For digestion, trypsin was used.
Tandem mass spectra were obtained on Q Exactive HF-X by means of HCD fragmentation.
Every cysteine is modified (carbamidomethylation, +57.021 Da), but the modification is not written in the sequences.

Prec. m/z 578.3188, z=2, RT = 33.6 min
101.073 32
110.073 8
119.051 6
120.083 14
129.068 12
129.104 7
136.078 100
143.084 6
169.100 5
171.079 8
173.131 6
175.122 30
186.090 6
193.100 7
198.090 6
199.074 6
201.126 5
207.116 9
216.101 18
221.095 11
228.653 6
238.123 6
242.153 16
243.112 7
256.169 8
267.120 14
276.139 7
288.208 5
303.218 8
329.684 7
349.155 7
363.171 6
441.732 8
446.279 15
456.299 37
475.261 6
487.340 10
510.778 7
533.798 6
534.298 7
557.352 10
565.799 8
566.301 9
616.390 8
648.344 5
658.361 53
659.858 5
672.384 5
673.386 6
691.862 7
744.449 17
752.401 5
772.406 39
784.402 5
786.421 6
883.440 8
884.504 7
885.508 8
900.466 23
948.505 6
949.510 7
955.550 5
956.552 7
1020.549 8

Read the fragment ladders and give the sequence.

A neutral mass of 1154.623 Da follows from the precursor at m/z 578.3188 with charge 2+.

The y series is read from the C-terminus and starts from water plus a proton (19.018):
y1 175.122: +156.104 = R
y2 288.208: +113.086 = L/I
y4 446.279: +158.071 = possibly A + S, or G + T (order not shown)
y6 658.361: +212.082 = possibly D + P (order not shown)
y7 772.406: +114.045 = N
y8 900.466: +128.060 = Q
MH+ exceeds the last y ion by 255.16, corresponding to possibly R + V (order not shown)

Start at 1.007 (a proton) and follow the b series from the N-terminus:
b2 143.084: +142.077 = a mass that would fit A + A
b3 256.169: +113.085 = L/I

Reading, N- to C-terminus: (142.077 Da)LQN(212.082 Da)(158.071 Da)LR (unresolved stretches are given as masses). Read L as L or I.

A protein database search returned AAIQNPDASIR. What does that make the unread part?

142.077: AA, 142.074 by calculation
212.082: PD, 212.080 by calculation
158.071: AS, 158.069 by calculation
Calculated mass 1154.604 Da; observed 1154.623 Da.

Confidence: near certain
Peak identities:
175.122  y1
288.208  y2
446.279  y4
658.361  y6
329.684  y6++
772.406  y7
900.466  y8
143.084  b2
256.169  b3
883.440  y8-NH3
441.732  y8-H2O++
533.798  y10-H2O++
101.073  imm Q
534.298  y10-H2O++ 13C
Further peaks fit a co-eluting peptide: YGQSFQAGM(ox)GAEAIKR/3 at m/z 577.29, with b2 221.095, y2 303.218, b3 349.155, y4 487.340, y5 616.390, y7 744.449, y9 948.505